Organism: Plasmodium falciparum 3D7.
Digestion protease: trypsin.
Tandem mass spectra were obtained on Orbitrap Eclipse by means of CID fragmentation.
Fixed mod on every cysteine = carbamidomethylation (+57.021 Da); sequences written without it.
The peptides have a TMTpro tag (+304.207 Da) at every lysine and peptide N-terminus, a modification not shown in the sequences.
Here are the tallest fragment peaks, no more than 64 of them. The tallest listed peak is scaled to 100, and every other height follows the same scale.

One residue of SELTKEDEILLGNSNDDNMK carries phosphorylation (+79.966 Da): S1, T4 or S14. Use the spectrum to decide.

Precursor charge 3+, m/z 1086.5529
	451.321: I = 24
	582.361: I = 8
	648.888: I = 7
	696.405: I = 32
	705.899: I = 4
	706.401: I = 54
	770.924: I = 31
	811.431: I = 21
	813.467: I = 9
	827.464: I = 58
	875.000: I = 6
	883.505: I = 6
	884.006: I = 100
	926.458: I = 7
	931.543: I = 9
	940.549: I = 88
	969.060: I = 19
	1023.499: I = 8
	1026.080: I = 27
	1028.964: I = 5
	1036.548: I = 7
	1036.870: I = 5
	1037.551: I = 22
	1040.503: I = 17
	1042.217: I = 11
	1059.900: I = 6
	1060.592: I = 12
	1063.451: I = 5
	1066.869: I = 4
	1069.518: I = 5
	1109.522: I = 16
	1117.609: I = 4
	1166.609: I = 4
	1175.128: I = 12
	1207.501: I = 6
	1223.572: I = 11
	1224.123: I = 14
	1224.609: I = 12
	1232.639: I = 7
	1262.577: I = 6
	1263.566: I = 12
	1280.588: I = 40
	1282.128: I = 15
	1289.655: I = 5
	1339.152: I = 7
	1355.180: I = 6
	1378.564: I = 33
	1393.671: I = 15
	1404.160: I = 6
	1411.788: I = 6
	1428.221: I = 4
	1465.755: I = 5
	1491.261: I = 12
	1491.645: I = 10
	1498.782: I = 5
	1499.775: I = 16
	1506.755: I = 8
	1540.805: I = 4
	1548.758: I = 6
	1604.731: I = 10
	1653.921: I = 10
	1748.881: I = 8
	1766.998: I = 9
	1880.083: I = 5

The modified residue is S14: SELTKEDEILLGNS(+79.97)NDDNMK. It is S14, and not T4, that fits b9 2+ at 827.464, b10 2+ at 884.006 and b11 2+ at 940.549. Putting the modification on S14 matches b9 2+ at 827.464, b10 2+ at 884.006 and b11 2+ at 940.549; putting it on S1 does not.

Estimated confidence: confident
Assigned peaks: y1 = 451.32; y2 = 582.36; b6 2+ = 648.89; y3 = 696.41; b7 2+ = 706.40; b8 2+ = 770.92; y4 = 811.43; b9 2+ = 827.46; b10-H2O 2+ = 875.00; b10 2+ = 884.01; y5 = 926.46; b11-H2O 2+ = 931.54; b11 2+ = 940.55; b12 2+ = 969.06; b13 2+ = 1026.08; y6 = 1040.50; b14-H3PO4 2+ = 1060.59; y7-H3PO4 = 1109.52; b15-H3PO4 2+ = 1117.61; b15 2+ = 1166.61; b16-H3PO4 2+ = 1175.13; y7 = 1207.50; y8-H3PO4 = 1223.57; b16 2+ = 1224.12; b17-H3PO4 2+ = 1232.64; y9-H3PO4 = 1280.59; b18-H3PO4 2+ = 1289.66; b19-H3PO4 2+ = 1355.18; y9 = 1378.56; y10-H3PO4 = 1393.67; b19 2+ = 1404.16; b7 = 1411.79; y10 = 1491.65; y11-H3PO4 = 1506.76; y11 = 1604.73; b9 = 1653.92; y13-H3PO4 = 1748.88; b10 = 1767.00; b11 = 1880.08